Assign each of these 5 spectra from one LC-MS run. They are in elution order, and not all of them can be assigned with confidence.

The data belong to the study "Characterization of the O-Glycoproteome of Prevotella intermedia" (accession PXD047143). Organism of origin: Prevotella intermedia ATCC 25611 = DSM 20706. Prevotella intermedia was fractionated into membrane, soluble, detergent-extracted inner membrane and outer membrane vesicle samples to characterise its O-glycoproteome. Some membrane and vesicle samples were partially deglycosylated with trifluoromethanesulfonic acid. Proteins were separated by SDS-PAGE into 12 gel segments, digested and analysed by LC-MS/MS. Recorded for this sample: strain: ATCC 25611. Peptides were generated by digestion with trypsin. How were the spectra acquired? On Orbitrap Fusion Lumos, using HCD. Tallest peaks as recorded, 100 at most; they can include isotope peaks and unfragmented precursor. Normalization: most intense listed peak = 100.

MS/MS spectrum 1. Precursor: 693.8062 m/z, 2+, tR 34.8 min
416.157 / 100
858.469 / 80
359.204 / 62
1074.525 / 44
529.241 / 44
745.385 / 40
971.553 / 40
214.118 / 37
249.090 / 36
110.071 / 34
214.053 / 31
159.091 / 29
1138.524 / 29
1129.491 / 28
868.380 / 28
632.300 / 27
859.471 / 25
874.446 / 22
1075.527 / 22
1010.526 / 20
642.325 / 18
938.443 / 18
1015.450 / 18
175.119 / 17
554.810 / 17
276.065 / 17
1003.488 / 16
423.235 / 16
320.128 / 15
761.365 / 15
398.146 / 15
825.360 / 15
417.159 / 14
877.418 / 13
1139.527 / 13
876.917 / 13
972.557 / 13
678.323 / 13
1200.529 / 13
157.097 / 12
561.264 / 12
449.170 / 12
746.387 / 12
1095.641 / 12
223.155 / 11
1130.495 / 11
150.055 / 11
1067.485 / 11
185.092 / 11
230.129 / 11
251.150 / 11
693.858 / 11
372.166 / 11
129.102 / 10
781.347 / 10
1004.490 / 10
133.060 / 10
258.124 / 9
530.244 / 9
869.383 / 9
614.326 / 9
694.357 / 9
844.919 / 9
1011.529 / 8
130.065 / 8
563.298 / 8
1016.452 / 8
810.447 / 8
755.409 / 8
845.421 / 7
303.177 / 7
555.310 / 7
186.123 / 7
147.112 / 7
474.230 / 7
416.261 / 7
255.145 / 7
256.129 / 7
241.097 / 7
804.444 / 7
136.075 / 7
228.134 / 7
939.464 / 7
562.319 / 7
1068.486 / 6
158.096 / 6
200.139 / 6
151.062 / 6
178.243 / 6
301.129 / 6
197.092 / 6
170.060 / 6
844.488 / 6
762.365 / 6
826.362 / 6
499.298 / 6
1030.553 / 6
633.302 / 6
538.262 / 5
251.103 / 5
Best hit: TM[+15.9949]AELM[+31.9898]DMLQR - less likely, 20%; else TM[+15.9949]AELMDM[+31.9898]LQR - less likely, 20%
The fragments leave the site open.
Labelled peaks (top candidate):
249.090,b2
1138.524,y9
938.443,y7
175.119,y1
320.128,b3
825.360,y6
1139.527,y9 M+1
449.170,b4
1067.485,y8
185.092,b2-CH4SO
303.177,y2
416.261,y3
256.129,b3-CH4SO
1068.486,y8 M+1
826.362,y6 M+1

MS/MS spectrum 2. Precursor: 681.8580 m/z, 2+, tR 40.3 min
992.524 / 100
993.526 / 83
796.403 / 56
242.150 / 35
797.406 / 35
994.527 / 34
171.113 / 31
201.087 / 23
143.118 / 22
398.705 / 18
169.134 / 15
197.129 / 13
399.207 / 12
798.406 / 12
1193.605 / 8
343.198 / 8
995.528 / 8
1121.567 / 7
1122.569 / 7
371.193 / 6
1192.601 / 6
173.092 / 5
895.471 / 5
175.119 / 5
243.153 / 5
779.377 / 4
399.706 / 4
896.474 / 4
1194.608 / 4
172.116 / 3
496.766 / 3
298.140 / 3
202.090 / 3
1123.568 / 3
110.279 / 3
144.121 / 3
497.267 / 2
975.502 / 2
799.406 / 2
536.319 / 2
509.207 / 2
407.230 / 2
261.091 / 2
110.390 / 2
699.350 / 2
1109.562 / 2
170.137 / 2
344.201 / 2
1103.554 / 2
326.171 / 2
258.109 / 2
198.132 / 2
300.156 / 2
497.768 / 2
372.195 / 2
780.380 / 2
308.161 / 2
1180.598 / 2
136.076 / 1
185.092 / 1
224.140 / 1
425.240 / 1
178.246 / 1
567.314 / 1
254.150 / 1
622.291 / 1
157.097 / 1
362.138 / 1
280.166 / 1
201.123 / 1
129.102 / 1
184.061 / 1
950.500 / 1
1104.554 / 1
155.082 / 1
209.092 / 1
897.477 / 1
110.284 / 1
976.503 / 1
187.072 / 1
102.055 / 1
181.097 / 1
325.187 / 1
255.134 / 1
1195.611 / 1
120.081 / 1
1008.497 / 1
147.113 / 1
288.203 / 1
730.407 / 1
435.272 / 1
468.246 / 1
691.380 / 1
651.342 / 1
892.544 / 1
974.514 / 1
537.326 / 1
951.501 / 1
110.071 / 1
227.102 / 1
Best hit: GIAEPVPM[+31.9898]TFIR - highly likely, 90%
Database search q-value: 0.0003
Labelled peaks:
992.524,y8
993.526,y8 M+1
796.403,y6
242.150,b3
797.406,y6 M+1
994.527,y8 M+2
171.113,b2
201.087,int(AE)
143.118,a2
398.705,y6 2+
169.134,int(PV-CO)
197.129,int(PV)
399.207,y6 2+ M+1
798.406,y6 M+2
1193.605,y10 M+1
343.198,a4
995.528,y8 M+3
1121.567,y9
1122.569,y9 M+1
371.193,b4
1192.601,y10
173.092,int(AE-CO)
895.471,y7
175.119,y1
243.153,b3 M+1
779.377,y6-NH3
399.706,y6 2+ M+2
896.474,y7 M+1
1194.608,y10 M+2
172.116,b2 M+1
496.766,y8 2+
298.140,int(AEP)
202.090,int(AE) M+1
1123.568,y9 M+2
144.121,a2 M+1
497.267,y8 2+ M+1
975.502,y8-NH3
799.406,y6 M+3
536.319,y4
509.207,int(PM[+31.9898]TF)
261.091,int(PM[+31.9898])
699.350,y5
170.137,int(PV-CO) M+1
344.201,a4 M+1
1103.554,y9-H2O
326.171,int(EPV)
198.132,int(PV) M+1
497.768,y8 2+ M+2
372.195,b4 M+1
780.380,y6-NH3 M+1
308.161,int(EPV-H2O)
224.140,b3-H2O
567.314,b6
622.291,int(PM[+31.9898]TFI)
362.138,int(PM[+31.9898]T)
1104.554,y9-H2O M+1
209.092,int(EP-H2O)
897.477,y7 M+2
976.503,y8-NH3 M+1
102.055,immonium E
1195.611,y10 M+3
120.081,immonium F
288.203,y2
435.272,y3
468.246,b5
974.514,y8-H2O
537.326,y4 M+1
227.102,int(EP)

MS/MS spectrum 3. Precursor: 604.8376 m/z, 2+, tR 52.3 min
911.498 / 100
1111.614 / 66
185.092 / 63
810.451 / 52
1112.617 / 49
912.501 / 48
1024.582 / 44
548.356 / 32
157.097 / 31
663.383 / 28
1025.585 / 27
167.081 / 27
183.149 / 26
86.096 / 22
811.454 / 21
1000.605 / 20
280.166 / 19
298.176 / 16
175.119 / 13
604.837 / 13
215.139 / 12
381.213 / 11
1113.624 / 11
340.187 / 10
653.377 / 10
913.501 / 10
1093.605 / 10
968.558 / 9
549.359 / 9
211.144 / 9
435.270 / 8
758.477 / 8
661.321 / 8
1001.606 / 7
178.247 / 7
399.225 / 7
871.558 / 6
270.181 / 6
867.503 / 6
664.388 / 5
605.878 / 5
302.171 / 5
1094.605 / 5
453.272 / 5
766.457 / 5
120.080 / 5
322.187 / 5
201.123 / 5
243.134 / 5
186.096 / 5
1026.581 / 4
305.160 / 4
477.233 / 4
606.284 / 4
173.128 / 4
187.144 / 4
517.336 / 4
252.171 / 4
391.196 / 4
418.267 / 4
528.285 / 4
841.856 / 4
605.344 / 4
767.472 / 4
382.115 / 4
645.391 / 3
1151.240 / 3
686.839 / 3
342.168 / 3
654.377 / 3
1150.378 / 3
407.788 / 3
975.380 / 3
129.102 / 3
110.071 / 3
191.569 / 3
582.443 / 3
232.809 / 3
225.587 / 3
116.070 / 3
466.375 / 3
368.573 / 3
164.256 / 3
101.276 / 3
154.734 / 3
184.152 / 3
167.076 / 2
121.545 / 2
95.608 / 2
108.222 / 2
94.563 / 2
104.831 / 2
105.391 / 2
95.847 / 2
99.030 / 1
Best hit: PSITFDILFR - almost certain, 99%
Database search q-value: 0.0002
Labelled peaks:
911.498,y7
1111.614,y9
185.092,b2
810.451,y6
1112.617,y9 M+1
912.501,y7 M+1
1024.582,y8
548.356,y4
157.097,a2
663.383,y5
1025.585,y8 M+1
167.081,b2-H2O
86.096,immonium L/I
811.454,y6 M+1
280.166,b3-H2O
298.176,b3
175.119,y1
604.837,parent 2+
215.139,int(IT)
381.213,b4-H2O
1113.624,y9 M+2
913.501,y7 M+2
1093.605,y9-H2O
549.359,y4 M+1
435.270,y3
661.321,b6
399.225,b4
270.181,a3
664.388,y5 M+1
302.171,int(SIT)
1094.605,y9-H2O M+1
120.080,immonium F
322.187,y2
201.123,int(SI)
186.096,b2 M+1
1026.581,y8 M+2
305.160,y2-NH3
477.233,int(ITFD)
173.128,int(SI-CO)
187.144,int(IT-CO)
528.285,b5-H2O
605.344,parent 2+ M+1

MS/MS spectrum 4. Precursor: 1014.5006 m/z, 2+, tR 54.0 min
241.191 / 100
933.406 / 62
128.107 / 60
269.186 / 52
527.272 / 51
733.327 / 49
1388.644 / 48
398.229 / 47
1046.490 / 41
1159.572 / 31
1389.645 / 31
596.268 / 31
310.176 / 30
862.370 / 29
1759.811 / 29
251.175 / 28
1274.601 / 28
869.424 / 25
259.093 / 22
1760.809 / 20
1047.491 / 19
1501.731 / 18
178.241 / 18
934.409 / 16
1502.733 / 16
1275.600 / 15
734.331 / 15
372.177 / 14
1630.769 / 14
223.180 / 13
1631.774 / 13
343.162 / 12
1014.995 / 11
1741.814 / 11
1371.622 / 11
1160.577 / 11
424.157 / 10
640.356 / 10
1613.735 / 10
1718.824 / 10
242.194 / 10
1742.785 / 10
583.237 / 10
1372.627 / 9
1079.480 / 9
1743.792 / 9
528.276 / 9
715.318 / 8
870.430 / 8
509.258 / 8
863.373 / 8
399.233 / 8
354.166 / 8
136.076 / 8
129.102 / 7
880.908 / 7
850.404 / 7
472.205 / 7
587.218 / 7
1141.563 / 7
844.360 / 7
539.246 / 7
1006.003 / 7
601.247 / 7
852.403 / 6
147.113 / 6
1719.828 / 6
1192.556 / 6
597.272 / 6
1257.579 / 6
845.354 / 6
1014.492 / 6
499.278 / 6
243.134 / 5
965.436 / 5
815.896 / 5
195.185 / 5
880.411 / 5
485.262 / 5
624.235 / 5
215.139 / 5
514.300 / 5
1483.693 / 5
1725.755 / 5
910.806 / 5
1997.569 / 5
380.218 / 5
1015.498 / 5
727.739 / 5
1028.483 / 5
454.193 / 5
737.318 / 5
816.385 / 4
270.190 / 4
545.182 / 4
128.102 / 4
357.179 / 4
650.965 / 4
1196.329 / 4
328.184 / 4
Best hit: [+42.0106]-LIEELNDLLAEHGNDYK - about even, 55%
Labelled peaks:
241.191,a2
933.406,y8
128.107,a1
269.186,b2
527.272,b4
733.327,y6
1388.644,y12
398.229,b3
1046.490,y9
1159.572,y10
1389.645,y12 M+1
596.268,y5
310.176,y2
862.370,y7
1759.811,y15
251.175,b2-H2O
1274.601,y11
869.424,b7
259.093,int(EE)
1760.809,y15 M+1
1047.491,y9 M+1
1501.731,y13
934.409,y8 M+1
1502.733,y13 M+1
1275.600,y11 M+1
734.331,y6 M+1
372.177,int(IEE)
1630.769,y14
1631.774,y14 M+1
343.162,int(LND)
1741.814,y15-H2O
1371.622,y12-NH3
1160.577,y10 M+1
424.157,int(HGND)
640.356,b5
1613.735,y14-NH3
1718.824,b15
242.194,a2 M+1
1742.785,y15-NH3
1372.627,y12-NH3 M+1
1743.792,y15-NH3 M+1
528.276,b4 M+1
715.318,y6-H2O
870.430,b7 M+1
509.258,b4-H2O
863.373,y7 M+1
399.233,b3 M+1
354.166,int(IEE-H2O)
136.076,immonium Y
129.102,y1-H2O
880.908,y15 2+ M+1
472.205,int(ELND)
1141.563,y10-H2O
844.360,y7-H2O
539.246,y4
852.403,b7-NH3
147.113,y1
1719.828,b15 M+1
597.272,y5 M+1
1257.579,y11-NH3
499.278,a4
243.134,int(IE)
815.896,y14 2+
880.411,y15 2+
485.262,int(IEEL)
215.139,int(IE-CO)
380.218,b3-H2O
1028.483,y9-H2O
270.190,b2 M+1
357.179,int(ELN)

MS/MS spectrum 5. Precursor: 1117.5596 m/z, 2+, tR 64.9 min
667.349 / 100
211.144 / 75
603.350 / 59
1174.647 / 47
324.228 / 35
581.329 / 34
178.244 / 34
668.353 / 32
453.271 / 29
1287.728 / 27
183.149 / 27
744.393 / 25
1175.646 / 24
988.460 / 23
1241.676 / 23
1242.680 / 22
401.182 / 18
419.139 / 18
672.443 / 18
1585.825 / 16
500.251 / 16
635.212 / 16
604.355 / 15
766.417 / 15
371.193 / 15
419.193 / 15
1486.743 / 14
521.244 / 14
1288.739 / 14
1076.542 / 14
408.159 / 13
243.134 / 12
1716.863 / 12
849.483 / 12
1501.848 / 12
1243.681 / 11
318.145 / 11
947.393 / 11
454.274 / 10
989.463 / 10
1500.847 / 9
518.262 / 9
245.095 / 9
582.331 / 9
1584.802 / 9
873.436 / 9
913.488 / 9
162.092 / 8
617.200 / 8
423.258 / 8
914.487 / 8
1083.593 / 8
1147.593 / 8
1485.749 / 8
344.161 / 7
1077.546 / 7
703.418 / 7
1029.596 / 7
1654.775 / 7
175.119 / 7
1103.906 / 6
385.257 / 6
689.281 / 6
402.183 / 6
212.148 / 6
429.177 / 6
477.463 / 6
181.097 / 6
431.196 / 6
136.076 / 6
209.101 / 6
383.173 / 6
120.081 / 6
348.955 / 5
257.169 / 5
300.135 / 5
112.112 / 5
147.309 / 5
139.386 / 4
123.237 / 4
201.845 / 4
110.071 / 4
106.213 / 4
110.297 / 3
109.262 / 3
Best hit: [+26.0157]-IALEQYEDVAYFVPM[+15.9949]YLK - highly likely, 90%
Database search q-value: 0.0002
Labelled peaks:
667.349,y5
211.144,b2
603.350,y5-CH4SO
324.228,b3
581.329,b5
668.353,y5 M+1
453.271,b4
183.149,a2
744.393,b6
988.460,b8
604.355,y5-CH4SO M+1
766.417,y6
371.193,int(LEQ)
521.244,int(PM[+15.9949]YL)
1076.542,y8
408.159,int(PM[+15.9949]Y)
243.134,int(LE)
849.483,y7-CH4SO
454.274,b4 M+1
989.463,b8 M+1
245.095,int(PM[+15.9949])
582.331,b5 M+1
873.436,b7
913.488,y7
423.258,y3
914.487,y7 M+1
1083.593,y9-CH4SO
1147.593,y9
344.161,int(VPM[+15.9949])
1077.546,y8 M+1
212.148,b2 M+1
136.076,immonium Y
120.081,immonium F
112.112,a1